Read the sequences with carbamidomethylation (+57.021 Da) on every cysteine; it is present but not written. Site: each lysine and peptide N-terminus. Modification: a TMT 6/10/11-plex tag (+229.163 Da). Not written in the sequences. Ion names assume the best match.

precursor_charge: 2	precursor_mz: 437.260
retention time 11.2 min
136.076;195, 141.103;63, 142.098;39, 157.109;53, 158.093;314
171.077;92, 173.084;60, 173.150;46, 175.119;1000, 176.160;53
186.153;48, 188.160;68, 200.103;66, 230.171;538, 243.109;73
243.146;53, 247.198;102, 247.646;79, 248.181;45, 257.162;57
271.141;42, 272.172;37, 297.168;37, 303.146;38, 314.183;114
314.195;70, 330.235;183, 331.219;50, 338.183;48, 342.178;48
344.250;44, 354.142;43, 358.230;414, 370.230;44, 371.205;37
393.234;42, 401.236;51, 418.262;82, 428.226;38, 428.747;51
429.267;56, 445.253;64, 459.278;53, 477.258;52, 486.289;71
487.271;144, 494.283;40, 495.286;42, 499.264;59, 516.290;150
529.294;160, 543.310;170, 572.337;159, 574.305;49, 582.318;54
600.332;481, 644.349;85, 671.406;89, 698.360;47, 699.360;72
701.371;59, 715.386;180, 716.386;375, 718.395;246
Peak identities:
- 175.119: y1
- 230.171: cleaved tag
- 600.332: b5
- 358.230: b1
- 158.093: y1-NH3
- 330.235: a1
- 543.310: b4
- 572.337: a5
- 516.290: y6
- 314.183: y3-NH3
- 243.109: internal AGGG
- 486.289: b3
- 445.253: y5
- 499.264: y6-NH3
- 257.162: y2-NH3
- 429.267: b2
- 582.318: b5-H2O
- 157.109: y1-H2O
- 428.747: p-NH3²⁺
- 271.141: internal GGGV
- 428.226: y5-NH3
- 371.205: y4-NH3
Likeliest peptide: QAGGGVR
Conf.: 99%
Intensity explained: 56%
Cleavages seen: 6 of 6
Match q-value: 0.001
Neutral mass: 872.505 Da
Order not shown by the fragments: none

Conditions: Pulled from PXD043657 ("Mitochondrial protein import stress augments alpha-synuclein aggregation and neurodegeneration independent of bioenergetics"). The sample analysed here came from Mus musculus. Recorded for this sample: material: spinal cord, Triton X-100 insoluble fraction; extract: 0.5% Triton X-100 insoluble fraction. Proteolytic enzyme: trypsin. What were the spectra measured on? Orbitrap Fusion Lumos.